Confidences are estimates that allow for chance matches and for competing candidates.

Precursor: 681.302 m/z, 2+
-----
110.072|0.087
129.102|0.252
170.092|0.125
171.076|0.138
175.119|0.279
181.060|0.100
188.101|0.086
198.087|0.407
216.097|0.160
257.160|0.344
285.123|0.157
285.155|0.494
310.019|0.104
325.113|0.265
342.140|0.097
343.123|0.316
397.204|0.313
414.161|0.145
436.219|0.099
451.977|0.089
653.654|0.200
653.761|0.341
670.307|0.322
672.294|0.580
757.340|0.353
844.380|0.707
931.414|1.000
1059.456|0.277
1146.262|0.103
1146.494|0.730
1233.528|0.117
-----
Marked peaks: y1 175.119, a2 188.101, b2-H2O 198.087, b2 216.097, b3-H2O 285.123, b4-H2O 342.140, b4-NH3 343.123, b5-NH3 414.161, y4 436.219, y6 670.307, precursor-H2O++ 672.294, y7 757.340, y8 844.380, y9 931.414, y11 1059.456, y12 1146.494, y13 1233.528
Best hit: QSSGASSSSFSSSR
Estimated probability: 0.99
Runners-up: n/a
Mods: none; Molecular formula: C52H84N18O25; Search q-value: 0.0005; Protein match: ATP-dependent RNA helicase DDX3X (Ddx3x, Q62167); Residues: 604-617; Residues whose order the peaks leave open: G4-A5, S9-F10

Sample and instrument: organism=Mus musculus. Cleavage enzyme: trypsin. Instrument = Q Exactive; fragmentation = HCD.